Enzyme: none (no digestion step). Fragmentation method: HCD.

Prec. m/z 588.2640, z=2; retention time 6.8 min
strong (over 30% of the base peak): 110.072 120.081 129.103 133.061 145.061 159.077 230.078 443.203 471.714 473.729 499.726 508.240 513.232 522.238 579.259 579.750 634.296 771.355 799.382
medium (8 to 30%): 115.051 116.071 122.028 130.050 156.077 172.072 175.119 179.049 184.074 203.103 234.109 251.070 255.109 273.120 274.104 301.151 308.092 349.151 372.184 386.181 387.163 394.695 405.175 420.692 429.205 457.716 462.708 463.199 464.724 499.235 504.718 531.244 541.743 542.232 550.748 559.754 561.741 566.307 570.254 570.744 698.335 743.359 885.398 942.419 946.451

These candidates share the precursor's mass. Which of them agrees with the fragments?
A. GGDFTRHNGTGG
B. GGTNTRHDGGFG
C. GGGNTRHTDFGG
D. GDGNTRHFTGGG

A
Per candidate, the matched b and y ions number 21 for A, 4 for B, 8 for C and 9 for D.

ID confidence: near certain
Peak identities: 133.061 y2, 234.109 y3, 405.175 y5, 542.232 y6, 698.335 y7, 799.382 y8, 946.451 y9, 473.729 y9++, 531.244 y10++, 559.754 y11++, 115.051 b2, 230.078 b3, 634.296 b6, 771.355 b7, 386.181 b7++, 885.398 b8, 443.203 b8++, 942.419 b9, 471.714 b9++, 522.238 b10++, 550.748 b11++, 273.120 y4-H2O, 387.163 y5-H2O, 464.724 y9-H2O++, 462.708 b9-H2O++, 463.199 b9-NH3++, 513.232 b10-H2O++, 541.743 b11-H2O++, 743.359 a7, 579.259 p-H2O++, 579.750 p-NH3++, 159.077 internal-GT, 172.072 internal-NG, 110.072 imm(H), 120.081 imm(F)